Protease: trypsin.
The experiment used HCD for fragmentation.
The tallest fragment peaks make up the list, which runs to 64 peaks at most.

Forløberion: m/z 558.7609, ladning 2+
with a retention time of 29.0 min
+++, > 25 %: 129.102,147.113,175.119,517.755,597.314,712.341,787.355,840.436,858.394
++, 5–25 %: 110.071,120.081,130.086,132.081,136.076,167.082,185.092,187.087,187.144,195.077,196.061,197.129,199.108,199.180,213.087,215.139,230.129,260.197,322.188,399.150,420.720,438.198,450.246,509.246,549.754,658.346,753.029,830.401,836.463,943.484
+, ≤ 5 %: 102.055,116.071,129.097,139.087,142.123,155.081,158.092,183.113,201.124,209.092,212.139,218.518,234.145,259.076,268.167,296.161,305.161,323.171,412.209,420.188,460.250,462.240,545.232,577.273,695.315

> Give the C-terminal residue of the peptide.
R (arginine).

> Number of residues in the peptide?
8 amino acid residues.

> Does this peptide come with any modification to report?
Yes; oxidation on M2.

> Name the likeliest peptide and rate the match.
  EM[+15.9949]KDFQFR, probability 0.99

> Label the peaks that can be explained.
712.341 [y5]; 597.314 [y4]; 840.436 [y6]; 175.119 [y1]; 450.246 [y3]; 322.188 [y2]; 549.754 [p-H2O++]; 120.081 [Imm-F]; 213.087 [b2-CH4SO]; 420.720 [y6++]; 102.055 [a1]; 412.209 [y6-NH3++]; 305.161 [y2-NH3]; 259.076 [b2-H2O]; 158.092 [y1-NH3]; 695.315 [y5-NH3]

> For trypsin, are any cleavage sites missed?
Yes, 1; the enzyme did not cut after K3.

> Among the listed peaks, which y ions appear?
y1, y2, y3, y4, y5 and y6.